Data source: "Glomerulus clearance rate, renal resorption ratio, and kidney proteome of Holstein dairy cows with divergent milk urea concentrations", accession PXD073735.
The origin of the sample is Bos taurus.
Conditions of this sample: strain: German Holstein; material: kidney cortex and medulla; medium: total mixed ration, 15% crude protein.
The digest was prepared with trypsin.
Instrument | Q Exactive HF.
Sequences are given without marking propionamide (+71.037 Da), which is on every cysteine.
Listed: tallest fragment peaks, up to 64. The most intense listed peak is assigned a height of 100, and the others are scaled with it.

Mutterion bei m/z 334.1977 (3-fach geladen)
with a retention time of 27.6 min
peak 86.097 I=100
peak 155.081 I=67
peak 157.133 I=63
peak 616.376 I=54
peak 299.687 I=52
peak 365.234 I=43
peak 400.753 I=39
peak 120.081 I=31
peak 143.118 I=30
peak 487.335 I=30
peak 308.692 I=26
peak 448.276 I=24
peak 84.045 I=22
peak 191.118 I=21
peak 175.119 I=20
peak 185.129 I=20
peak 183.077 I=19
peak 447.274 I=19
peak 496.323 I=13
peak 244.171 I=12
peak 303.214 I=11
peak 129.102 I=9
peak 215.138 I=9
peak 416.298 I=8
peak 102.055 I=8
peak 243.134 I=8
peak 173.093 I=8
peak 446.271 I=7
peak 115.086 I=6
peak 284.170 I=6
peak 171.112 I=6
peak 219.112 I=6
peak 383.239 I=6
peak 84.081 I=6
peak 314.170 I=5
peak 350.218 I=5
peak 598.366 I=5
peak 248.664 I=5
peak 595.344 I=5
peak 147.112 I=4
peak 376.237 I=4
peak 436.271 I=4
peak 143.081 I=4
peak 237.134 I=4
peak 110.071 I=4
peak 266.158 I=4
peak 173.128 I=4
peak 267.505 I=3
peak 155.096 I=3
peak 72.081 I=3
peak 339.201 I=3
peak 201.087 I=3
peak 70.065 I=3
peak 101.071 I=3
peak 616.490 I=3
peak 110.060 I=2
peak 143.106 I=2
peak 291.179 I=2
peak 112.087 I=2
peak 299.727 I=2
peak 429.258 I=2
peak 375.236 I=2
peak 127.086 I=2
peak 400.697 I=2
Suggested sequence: EAAIEALKR (confident)
Calculated mass: 999.5713 Da
Error: -0.0 ppm
Cleavages seen: 8 of 8
Organism: Bos taurus
Observed mass: 999.571 Da
Interpreted peaks:
peak 86.097 I=100 "imm. L/I"
peak 155.081 I=67 "unknown"
peak 157.133 I=63 "AI-CO internal"
peak 616.376 I=54 "y5+"
peak 299.687 I=52 "y5-H2O++"
peak 365.234 I=43 "y6++"
peak 400.753 I=39 "y7++"
peak 120.081 I=31 "unknown"
peak 143.118 I=30 "unknown"
peak 487.335 I=30 "y4+"
peak 308.692 I=26 "y5++"
peak 448.276 I=24 "unknown"
peak 84.045 I=22 "imm. E-H2O"
peak 191.118 I=21 "unknown"
peak 175.119 I=20 "y1+"
peak 185.129 I=20 "AI internal"
peak 183.077 I=19 "b2-H2O+"
peak 447.274 I=19 "unknown"
peak 496.323 I=13 "unknown"
peak 244.171 I=12 "y4++"
peak 303.214 I=11 "y2+"
peak 129.102 I=9 "unknown"
peak 215.138 I=9 "IE-CO internal"
peak 416.298 I=8 "y3+"
peak 102.055 I=8 "a1+"
peak 243.134 I=8 "IE internal"
peak 173.093 I=8 "a2+"
peak 446.271 I=7 "unknown"
peak 115.086 I=6 "AA-CO internal"
peak 284.170 I=6 "unknown"
peak 171.112 I=6 "unknown"
peak 219.112 I=6 "unknown"
peak 383.239 I=6 "unknown"
peak 84.081 I=6 "imm. K-NH3"
peak 314.170 I=5 "AIE internal"
peak 350.218 I=5 "unknown"
peak 598.366 I=5 "y5-H2O+"
peak 248.664 I=5 "unknown"
peak 595.344 I=5 "unknown"
peak 147.112 I=4 "unknown"
peak 376.237 I=4 "unknown"
peak 436.271 I=4 "y8++"
peak 143.081 I=4 "AA internal"
peak 237.134 I=4 "unknown"
peak 110.071 I=4 "unknown"
peak 266.158 I=4 "unknown"
peak 173.128 I=4 "unknown"
peak 267.505 I=3 "y7+++"
peak 155.096 I=3 "unknown"
peak 72.081 I=3 "unknown"
peak 339.201 I=3 "unknown"
peak 201.087 I=3 "b2+"
peak 70.065 I=3 "unknown"
peak 101.071 I=3 "unknown"
peak 616.490 I=3 "unknown"
peak 110.060 I=2 "unknown"
peak 143.106 I=2 "unknown"
peak 291.179 I=2 "unknown"
peak 112.087 I=2 "imm. R-NH3"
peak 299.727 I=2 "unknown"
peak 429.258 I=2 "unknown"
peak 375.236 I=2 "unknown"
peak 127.086 I=2 "unknown"
peak 400.697 I=2 "unknown"